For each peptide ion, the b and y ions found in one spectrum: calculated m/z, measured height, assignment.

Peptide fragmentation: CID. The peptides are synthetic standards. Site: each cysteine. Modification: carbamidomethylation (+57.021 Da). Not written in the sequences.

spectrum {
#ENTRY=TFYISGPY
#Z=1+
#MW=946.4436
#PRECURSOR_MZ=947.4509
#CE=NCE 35
> 279.134 <1000> = y2
> 336.155 <750> = y3
> 412.187 <3625> = b3
> 423.187 <2375> = y4
> 525.271 <3000> = b4
> 536.271 <4126> = y5
> 612.303 <3625> = b5
> 669.324 <10000> = b6
> 699.335 <6123> = y6
> 766.377 <3750> = b7
> 846.403 <125> = y7
}

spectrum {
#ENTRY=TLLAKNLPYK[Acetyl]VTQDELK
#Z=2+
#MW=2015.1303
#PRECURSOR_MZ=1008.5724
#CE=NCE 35
> 328.223 <300> = b3
> 389.239 <200> = y3
> 399.260 <400> = b4
> 504.266 <300> = y4
> 527.355 <300> = b5
> 631.835 <100> = y10^2
> 632.325 <300> = y5
> 641.398 <700> = b6
> 642.390 <100> = b11^2
> 733.373 <1899> = y6
> 754.482 <2200> = b7
> 809.446 <1300> = y13^2
> 814.456 <200> = b14^2
> 832.441 <1000> = y7
> 844.965 <1200> = y14^2
> 878.978 <200> = b15^2
> 901.507 <1200> = y15^2
> 935.520 <300> = b16^2
> 958.049 <200> = y16^2
> 1165.610 <400> = y9
> 1184.704 <600> = b10
> 1262.663 <10000> = y10
> 1283.772 <1300> = b11
> 1375.747 <2500> = y11
> 1384.820 <400> = b12
> 1489.790 <4099> = y12
> 1512.878 <300> = b13
> 1617.885 <600> = y13
> 1627.905 <800> = b14
> 1688.922 <200> = y14
> 1756.948 <400> = b15
> 1870.032 <200> = b16
}

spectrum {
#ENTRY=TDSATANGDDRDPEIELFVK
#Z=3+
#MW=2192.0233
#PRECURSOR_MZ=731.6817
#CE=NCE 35
> 217.082 <300> = b2
> 304.114 <200> = b3
> 375.151 <200> = b4
> 476.199 <300> = b5
> 487.781 <1400> = y8^2
> 506.334 <300> = y4
> 545.295 <200> = y9^2
> 547.236 <200> = b6
> 552.731 <100> = b11^2
> 610.245 <700> = b12^2
> 623.346 <400> = y10^2
> 635.376 <300> = y5
> 658.771 <100> = b13^2
> 661.279 <900> = b7
> 680.859 <2100> = y11^2
> 718.300 <100> = b8
> 723.292 <900> = b14^2
> 748.460 <500> = y6
> 766.883 <1700> = y13^2
> 779.834 <100> = b15^2
> 823.905 <3999> = y14^2
> 833.327 <200> = b9
> 859.423 <4700> = y15^2
> 877.503 <400> = y7
> 900.898 <200> = b17^2
> 909.947 <7798> = y16^2
> 945.466 <2800> = y17^2
> 948.354 <200> = b10
> 974.556 <1100> = y8
> 988.982 <10000> = y18^2
> 1023.966 <100> = b19^2
> 1046.495 <400> = y19^2
> 1089.583 <200> = y9
> 1219.482 <400> = b12
}

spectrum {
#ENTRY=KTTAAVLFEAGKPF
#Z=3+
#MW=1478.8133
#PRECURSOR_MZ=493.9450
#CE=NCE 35
> 166.086 <1190> = y1
> 237.140 <238> = b5^2
> 260.150 <119> = y5^2
> 263.139 <3452> = y2
> 324.671 <1071> = y6^2
> 331.198 <119> = b3
> 343.216 <1310> = b7^2
> 391.234 <952> = y3
> 398.205 <4285> = y7^2
> 402.235 <833> = b4
> 416.750 <4048> = b8^2
> 448.255 <8569> = y4
> 454.747 <952> = y8^2
> 481.271 <5835> = b9^2
> 504.282 <119> = y9^2
> 516.790 <8335> = b10^2
> 519.293 <5117> = y5
> 539.800 <238> = y10^2
> 545.301 <1071> = b11^2
> 572.340 <2142> = b6
> 609.348 <10000> = b12^2
> 625.843 <119> = y12^2
> 648.335 <2856> = y6
> 657.874 <1666> = b13^2
> 676.366 <119> = y13^2
> 685.424 <2976> = b7
> 795.404 <952> = y7
> 832.493 <833> = b8
> 961.535 <357> = b9
}